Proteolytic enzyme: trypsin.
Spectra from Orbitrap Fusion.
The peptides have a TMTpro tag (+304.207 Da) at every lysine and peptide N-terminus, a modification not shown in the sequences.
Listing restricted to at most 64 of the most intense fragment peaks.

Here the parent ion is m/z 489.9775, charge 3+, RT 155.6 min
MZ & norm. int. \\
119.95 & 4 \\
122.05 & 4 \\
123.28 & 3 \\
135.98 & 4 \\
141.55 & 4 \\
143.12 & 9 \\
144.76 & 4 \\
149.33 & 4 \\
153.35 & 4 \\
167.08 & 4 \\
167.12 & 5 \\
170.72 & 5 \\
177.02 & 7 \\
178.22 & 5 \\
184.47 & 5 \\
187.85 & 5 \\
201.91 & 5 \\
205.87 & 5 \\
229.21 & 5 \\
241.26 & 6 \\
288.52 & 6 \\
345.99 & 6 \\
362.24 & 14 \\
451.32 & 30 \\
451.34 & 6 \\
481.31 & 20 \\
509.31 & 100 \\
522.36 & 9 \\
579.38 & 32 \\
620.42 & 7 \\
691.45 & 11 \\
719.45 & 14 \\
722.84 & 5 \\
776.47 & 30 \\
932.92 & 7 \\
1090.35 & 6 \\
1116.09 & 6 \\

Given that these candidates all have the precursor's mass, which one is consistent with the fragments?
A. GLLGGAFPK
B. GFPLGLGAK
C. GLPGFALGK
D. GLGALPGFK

Answer: B, GFPLGLGAK.

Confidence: 99%
Peaks accounted for: 362.24 is b1; 451.32 is y1; 481.31 is a2; 509.31 is b2; 522.36 is y2; 579.38 is y3; 691.45 is a4; 719.45 is b4; 776.47 is b5